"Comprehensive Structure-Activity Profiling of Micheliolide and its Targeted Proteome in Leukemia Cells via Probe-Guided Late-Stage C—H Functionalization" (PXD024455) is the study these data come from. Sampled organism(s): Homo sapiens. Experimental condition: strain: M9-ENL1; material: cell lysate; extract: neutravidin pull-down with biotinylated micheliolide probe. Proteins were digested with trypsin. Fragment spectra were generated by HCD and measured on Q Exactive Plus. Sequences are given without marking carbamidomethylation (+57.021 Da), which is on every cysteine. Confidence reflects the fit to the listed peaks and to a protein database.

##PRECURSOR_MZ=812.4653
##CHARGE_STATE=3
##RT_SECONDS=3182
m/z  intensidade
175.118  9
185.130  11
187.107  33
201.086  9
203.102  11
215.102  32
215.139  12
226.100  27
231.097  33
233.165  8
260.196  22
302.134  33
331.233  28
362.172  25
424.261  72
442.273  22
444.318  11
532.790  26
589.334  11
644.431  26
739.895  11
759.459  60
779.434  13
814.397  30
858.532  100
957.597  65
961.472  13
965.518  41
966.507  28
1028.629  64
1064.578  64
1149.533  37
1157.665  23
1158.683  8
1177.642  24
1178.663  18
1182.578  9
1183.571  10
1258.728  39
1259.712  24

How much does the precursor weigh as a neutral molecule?
2434.374 Da, where the mass equals 3 times (m/z − 1.00728).

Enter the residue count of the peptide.
Number of residues: 23.

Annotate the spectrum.
y2: 260.196
y3: 331.233
y4: 444.318
y6: 644.431
y7: 759.459
y8: 858.532
y9: 957.597
y10: 1028.629
y11: 1157.665
y12: 1258.728
b7: 779.434
b9: 965.518
b10: 1064.578
b10(2+): 532.790
b11: 1177.642
b11(2+): 589.334
b14(2+): 739.895
y22-H2O(2+): 1158.683
internal-LA: 185.130
internal-DV-CO: 187.107
internal-AE: 201.086
internal-TE-CO: 203.102
internal-DV: 215.102
internal-LT: 215.139
internal-TE: 231.097
internal-TEA: 302.134

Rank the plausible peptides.
TKVHAELADVLTEAVVDSILAIK
Confidence: 0.99

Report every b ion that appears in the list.
b7, b9, b10, b11 and b14.